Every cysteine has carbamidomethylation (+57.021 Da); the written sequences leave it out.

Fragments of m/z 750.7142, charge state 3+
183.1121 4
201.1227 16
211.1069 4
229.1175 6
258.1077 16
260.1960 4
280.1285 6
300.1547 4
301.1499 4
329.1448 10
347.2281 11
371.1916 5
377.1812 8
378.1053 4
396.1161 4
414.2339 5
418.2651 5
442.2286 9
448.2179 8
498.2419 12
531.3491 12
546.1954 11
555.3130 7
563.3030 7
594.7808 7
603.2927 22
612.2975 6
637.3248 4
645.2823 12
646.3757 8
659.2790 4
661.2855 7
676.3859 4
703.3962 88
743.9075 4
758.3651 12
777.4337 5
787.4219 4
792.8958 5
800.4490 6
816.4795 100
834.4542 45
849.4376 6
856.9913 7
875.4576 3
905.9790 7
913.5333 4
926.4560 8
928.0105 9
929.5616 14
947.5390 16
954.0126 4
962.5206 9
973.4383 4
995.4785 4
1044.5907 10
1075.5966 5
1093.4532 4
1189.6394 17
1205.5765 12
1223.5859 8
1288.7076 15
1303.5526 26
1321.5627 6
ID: EVS(ph)PALKADTNDILGDLASLK
Confidence in the match: confident, 99%
Modified residues: phosphorylation on S3
Precursor mass error: +0.7 ppm
Explained intensity: 53%
Backbone bonds with an ion: 12 of 20
Peaks accounted for:
183.1121 4 ?
201.1227 16 a2
211.1069 4 b2-H2O
229.1175 6 b2
258.1077 16 ?
260.1960 4 y2
280.1285 6 ?
300.1547 4 int(DLA)
301.1499 4 ?
329.1448 10 ?
347.2281 11 y3
371.1916 5 ?
377.1812 8 ?
378.1053 4 b3-H2O
396.1161 4 b3
414.2339 5 ?
418.2651 5 y4
442.2286 9 ?
448.2179 8 ?
498.2419 12 ?
531.3491 12 y5
546.1954 11 b5-H2O
555.3130 7 ?
563.3030 7 ?
594.7808 7 ?
603.2927 22 ?
612.2975 6 b12-H3PO4 2+
637.3248 4 ?
645.2823 12 ?
646.3757 8 y6
659.2790 4 b6-H2O
661.2855 7 b12 2+
676.3859 4 ?
703.3962 88 y7
743.9075 4 ?
758.3651 12 ?
777.4337 5 ?
787.4219 4 y15 2+
792.8958 5 ?
800.4490 6 ?
816.4795 100 y8
834.4542 45 ?
849.4376 6 ?
856.9913 7 ?
875.4576 3 ?
905.9790 7 ?
913.5333 4 ?
926.4560 8 ?
928.0105 9 y18 2+
929.5616 14 y9
947.5390 16 ?
954.0126 4 ?
962.5206 9 y19-H3PO4 2+
973.4383 4 b9-H2O
995.4785 4 ?
1044.5907 10 y10
1075.5966 5 ?
1093.4532 4 ?
1189.6394 17 ?
1205.5765 12 ?
1223.5859 8 b12-H3PO4
1288.7076 15 ?
1303.5526 26 b12-H2O
1321.5627 6 b12

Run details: Species listed for the study: Saccharomyces cerevisiae and Homo sapiens. The sample: extract: phosphopeptides (Fe(III)-IMAC enrichment). The peptides were measured on Orbitrap Fusion Lumos.